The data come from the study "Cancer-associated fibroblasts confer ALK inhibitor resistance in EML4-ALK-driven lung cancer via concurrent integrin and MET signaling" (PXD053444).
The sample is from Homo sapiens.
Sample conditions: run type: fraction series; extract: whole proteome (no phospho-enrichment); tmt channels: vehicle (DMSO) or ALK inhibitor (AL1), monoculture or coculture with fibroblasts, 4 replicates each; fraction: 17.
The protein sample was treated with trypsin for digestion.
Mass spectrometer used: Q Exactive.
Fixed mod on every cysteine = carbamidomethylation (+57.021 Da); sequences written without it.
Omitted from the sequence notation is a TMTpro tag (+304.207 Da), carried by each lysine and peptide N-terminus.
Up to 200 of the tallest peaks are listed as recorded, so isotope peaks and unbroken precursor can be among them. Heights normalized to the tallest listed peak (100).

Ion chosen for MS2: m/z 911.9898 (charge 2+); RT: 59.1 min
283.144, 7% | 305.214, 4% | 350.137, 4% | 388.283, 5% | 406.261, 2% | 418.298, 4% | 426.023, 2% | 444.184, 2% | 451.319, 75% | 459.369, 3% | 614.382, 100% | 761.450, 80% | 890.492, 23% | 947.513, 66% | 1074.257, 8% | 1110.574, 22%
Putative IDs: none found